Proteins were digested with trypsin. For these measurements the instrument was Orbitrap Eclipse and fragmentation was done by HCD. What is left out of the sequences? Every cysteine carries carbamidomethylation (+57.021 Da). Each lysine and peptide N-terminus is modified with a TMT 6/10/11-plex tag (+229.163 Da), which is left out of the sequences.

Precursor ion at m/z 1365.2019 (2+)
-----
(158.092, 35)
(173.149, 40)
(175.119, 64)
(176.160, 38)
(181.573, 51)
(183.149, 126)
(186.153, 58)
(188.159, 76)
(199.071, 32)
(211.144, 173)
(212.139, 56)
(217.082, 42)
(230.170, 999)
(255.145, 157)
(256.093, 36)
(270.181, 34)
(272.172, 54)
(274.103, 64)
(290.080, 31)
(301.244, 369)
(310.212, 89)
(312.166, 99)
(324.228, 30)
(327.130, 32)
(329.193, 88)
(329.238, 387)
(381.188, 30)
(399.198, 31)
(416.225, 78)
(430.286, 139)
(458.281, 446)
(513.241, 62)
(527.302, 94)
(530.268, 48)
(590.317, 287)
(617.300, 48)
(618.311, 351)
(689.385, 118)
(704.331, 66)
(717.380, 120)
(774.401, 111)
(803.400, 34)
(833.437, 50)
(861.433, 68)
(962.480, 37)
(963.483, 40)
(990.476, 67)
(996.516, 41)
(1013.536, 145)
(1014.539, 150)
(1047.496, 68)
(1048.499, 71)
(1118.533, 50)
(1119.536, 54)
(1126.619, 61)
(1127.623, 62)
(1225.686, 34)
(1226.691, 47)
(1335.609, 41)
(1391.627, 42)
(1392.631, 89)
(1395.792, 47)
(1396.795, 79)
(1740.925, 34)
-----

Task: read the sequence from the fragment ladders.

With a charge of 2+, the precursor at m/z 1365.2019 amounts to 2728.389 Da as a neutral molecule.

y ions read from the C-terminal end; the starting point is water plus a proton (19.018):
y1 175.119: +156.101 = R
y2 272.172: +97.053 = P
y3 329.193: +57.021 = G
y4 416.225: +87.032 = S
y5 530.268: +114.043 = N
y6 617.300: +87.032 = S
y7 704.331: +87.031 = S
y8 803.400: +99.069 = V
y10 1013.536: +210.136 = a gap (could be L/I + P, in either order)
y11 1126.619: +113.083 = L/I
y12 1225.686: +99.067 = V
y14 1395.792: +170.106 = a gap (could be A + V, or G + L/I, in either order)
From the last y ion up to MH+: 1333.60 = an unread stretch

For the b series, read from the N-terminus and start from a proton (1.007):
b1 329.238: +328.231 = V with the terminal +229.16
b2 458.281: +129.043 = E
b3 618.311: +160.030 = C(+57.02)
b4 717.380: +99.069 = V
b5 774.401: +57.021 = G
b6 861.433: +87.032 = S
b7 990.476: +129.043 = E
b8 1047.496: +57.020 = G
b9 1118.533: +71.037 = A
b? 1391.627: +273.094 = a gap (could be S + W, in either order)

From b 1118.533, y 1395.792 and the neutral mass: 216.08 = a gap (could be D + T, or E + S, in either order)
From b 1391.627, y 1395.792 and the neutral mass: 57.02 = G
From b 1391.627, y 1225.686 and the neutral mass: 113.09 = L/I

Sequence with mass gaps: VECVGSEGA(216.08 Da)GLVL(210.136 Da)VSSNSGPR. I and L are not distinguished.

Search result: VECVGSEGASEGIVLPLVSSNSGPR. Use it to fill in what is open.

- SE: calculated 216.075, observed 216.08
- PL: calculated 210.137, observed 210.136
Calculated mass 2728.390 Da; observed 2728.389 Da.

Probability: 0.99
Interpreted peaks: 158.092 = y1-17 | 175.119 = y1 | 183.149 = int LP-28 | 199.071 = int SE-18 | 211.144 = int LP | 217.082 = int SE | 230.170 = tag ion | 255.145 = y2-17 | 256.093 = int GSE-18 | 270.181 = int GIV | 272.172 = y2 | 274.103 = int GSE | 290.080 = int EC | 301.244 = a1 | 310.212 = int VLP | 312.166 = y3-17 | 324.228 = int LPL | 329.193 = y3 | 329.238 = b1 | 399.198 = y4-17 | 416.225 = y4 | 430.286 = a2 | 458.281 = b2 | 513.241 = y5-17 | 530.268 = y5 | 590.317 = a3 | 617.300 = y6 | 618.311 = b3 | 689.385 = a4 | 704.331 = y7 | 717.380 = b4 | 774.401 = b5 | 803.400 = y8 | 833.437 = y17-17^2 | 861.433 = b6 | 962.480 = a7 | 963.483 = a7+i | 990.476 = b7 | 996.516 = y10-17 | 1013.536 = y10 | 1014.539 = y10+i | 1047.496 = b8 | 1048.499 = b8+i | 1118.533 = b9 | 1119.536 = b9+i | 1126.619 = y11 | 1127.623 = y11+i | 1225.686 = y12 | 1226.691 = y12+i | 1391.627 = b12 | 1395.792 = y14 | 1396.795 = y14+i